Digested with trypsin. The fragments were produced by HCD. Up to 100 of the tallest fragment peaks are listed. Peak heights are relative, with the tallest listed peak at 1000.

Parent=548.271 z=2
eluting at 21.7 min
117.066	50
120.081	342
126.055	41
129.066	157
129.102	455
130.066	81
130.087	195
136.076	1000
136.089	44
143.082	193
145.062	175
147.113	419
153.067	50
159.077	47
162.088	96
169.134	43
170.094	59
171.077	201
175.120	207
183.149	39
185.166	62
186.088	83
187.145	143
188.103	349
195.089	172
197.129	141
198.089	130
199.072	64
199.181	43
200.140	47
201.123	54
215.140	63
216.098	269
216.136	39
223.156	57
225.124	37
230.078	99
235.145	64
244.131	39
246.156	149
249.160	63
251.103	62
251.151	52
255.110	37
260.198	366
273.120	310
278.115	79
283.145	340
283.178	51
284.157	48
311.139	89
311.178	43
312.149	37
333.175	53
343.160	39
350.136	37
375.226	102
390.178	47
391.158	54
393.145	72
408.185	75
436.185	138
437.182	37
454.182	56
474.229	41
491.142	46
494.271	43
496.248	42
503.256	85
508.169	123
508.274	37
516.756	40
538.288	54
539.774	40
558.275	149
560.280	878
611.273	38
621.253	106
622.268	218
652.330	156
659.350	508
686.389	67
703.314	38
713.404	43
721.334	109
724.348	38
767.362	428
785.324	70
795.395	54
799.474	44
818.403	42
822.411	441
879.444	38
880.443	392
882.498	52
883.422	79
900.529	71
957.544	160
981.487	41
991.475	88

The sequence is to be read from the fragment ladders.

The precursor at m/z 548.271, charge 2+, has a neutral mass of 1094.527 Da.

From a start of water plus a proton (19.018), the y ions read from the C-terminal end:
y1 147.113: +128.095 = K
y2 260.198: +113.085 = L/I
y3 375.226: +115.028 = D
y4 538.288: +163.062 = Y
y5 652.330: +114.042 = N
y6 767.362: +115.032 = D
y7 880.443: +113.081 = L/I
y8 981.487: +101.044 = T
Last y ion to MH+: 114.05 = N

Match = NTLDNYDIK, mass (calc.) = 1094.524 Da. These steps cannot tell L from I.

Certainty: high
Fragment annotation: 129.102 y(1)-H2O, 130.087 y(1)-NH3, 136.076 Y immonium, 147.113 y(1), 188.103 a(2), 198.089 b(2)-H2O, 199.072 b(2)-NH3, 216.098 b(2), 260.198 y(2), 343.160 int LDN, 375.226 y(3), 508.169 int DNYD, 538.288 y(4), 652.330 y(5), 703.314 b(6)-H2O, 767.362 y(6), 880.443 y(7), 981.487 y(8)
Looks chimeric with: HGTLVLPSDR (2+), giving 175.120 y(1), 195.089 b(2), 474.229 y(4), 686.389 y(6), 799.474 y(7), 957.544 y(9)